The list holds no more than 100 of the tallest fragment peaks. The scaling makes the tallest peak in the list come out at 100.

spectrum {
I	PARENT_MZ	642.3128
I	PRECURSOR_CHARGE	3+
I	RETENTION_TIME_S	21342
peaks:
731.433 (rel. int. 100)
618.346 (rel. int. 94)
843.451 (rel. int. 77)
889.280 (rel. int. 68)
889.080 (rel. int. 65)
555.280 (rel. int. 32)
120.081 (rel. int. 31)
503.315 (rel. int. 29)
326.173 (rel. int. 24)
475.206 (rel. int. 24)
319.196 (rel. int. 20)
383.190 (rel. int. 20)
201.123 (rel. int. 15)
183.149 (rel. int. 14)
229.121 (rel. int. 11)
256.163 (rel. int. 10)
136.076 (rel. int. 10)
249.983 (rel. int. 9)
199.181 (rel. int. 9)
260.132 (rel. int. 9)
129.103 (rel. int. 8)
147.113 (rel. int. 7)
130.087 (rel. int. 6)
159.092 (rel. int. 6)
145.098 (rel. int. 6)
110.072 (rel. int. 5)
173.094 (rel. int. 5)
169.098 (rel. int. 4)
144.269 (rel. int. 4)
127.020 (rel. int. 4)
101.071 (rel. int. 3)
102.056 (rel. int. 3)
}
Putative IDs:
1. DSGGPIDFEEFLDAITAK, fairly high, 90%
PTMs: none | Molecular formula: C86H129N19O31 | Theoretical neutral mass: 1923.9102 Da | Precursor error: +3.3 ppm | Bonds covered: 5 of 17 | Organism: Toxoplasma gondii | Neutral mass: 1923.917 Da | Order not shown by the fragments: D1-F11, A14-I15, T16-A17
Ions assigned: 102.06 [immonium E], 120.08 [immonium F], 129.10 [y1-H2O], 130.09 [y1-NH3], 147.11 [y1], 201.12 [y2-NH3], 319.20 [y3], 326.17 [PID internal], 383.19 [GPID internal], 503.32 [y5], 618.35 [y6], 731.43 [y7]

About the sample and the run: Species listed for the study: Homo sapiens and Toxoplasma gondii RH. Sample conditions: strain: RH AP2XII-1 mAID / AP2XI-2 mAID; material: infected human foreskin fibroblast cells; genotype: AP2XII-1 and AP2XI-2 conditional double knockdown (auxin-inducible degron); treatment: indole-3-acetic acid (AP2 depletion); time: 48 h; medium: DMEM with 10% fetal bovine serum. enzyme=trypsin. Which instrument? Q Exactive HF.